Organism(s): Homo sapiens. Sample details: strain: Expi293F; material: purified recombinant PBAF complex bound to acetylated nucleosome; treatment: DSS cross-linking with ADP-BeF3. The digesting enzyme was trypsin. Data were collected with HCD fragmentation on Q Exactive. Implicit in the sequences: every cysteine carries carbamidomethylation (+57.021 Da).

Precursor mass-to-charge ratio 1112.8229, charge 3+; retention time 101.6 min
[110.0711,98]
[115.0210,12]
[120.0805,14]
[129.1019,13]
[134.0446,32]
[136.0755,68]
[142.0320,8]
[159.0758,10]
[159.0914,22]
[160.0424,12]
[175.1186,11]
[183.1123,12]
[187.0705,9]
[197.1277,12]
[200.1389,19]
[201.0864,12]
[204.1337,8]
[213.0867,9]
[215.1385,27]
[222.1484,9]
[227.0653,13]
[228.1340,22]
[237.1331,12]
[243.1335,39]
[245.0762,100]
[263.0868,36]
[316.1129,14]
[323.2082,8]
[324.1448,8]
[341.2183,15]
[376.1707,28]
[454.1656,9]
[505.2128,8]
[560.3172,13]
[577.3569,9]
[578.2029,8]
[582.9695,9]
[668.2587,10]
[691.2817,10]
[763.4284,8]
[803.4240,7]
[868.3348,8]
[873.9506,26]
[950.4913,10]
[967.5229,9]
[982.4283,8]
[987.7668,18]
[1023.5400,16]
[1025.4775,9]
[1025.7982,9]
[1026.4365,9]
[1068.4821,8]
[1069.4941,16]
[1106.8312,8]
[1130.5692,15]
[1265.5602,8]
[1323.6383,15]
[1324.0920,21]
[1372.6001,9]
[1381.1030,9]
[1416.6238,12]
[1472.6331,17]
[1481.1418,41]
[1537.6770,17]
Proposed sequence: QVLVHWGFYPDSYDTWVHSNDVDAEIED, probability 90%
PTMs: none
Formula: C152H206N36O50
Cleavages seen: 12 of 27
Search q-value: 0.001
Source protein: SWI/SNF complex subunit SMARCC1 (SMARCC1, Q92922)
Protein's organism: Homo sapiens
Precursor neutral mass: 3335.447 Da
Fragment matches:
immonium H 110.0711
immonium F 120.0805
y1 134.0446
immonium Y 136.0755
DA-CO internal 159.0758
immonium W 159.0914
DA internal 187.0705
a2 200.1389
AE internal 201.0864
PD internal 213.0867
EI-CO internal 215.1385
b2 228.1340
VH internal 237.1331
EI internal 243.1335
y2-H2O 245.0762
y2 263.0868
DAE internal 316.1129
b3-H2O 323.2082
HW internal 324.1448
b3 341.2183
y3 376.1707
HSND internal 454.1656
y4 505.2128
b5-NH3 560.3172
b5 577.3569
y6 691.2817
b6 763.4284
b7-NH3 803.4240
b8-NH3 950.4913
b8 967.5229
parent-H2O(3+) 1106.8312
b9 1130.5692
b21-NH3(2+) 1265.5602
b23-NH3(2+) 1372.6001
b23(2+) 1381.1030
b24(2+) 1416.6238
b25-NH3(2+) 1472.6331
b25(2+) 1481.1418
b26(2+) 1537.6770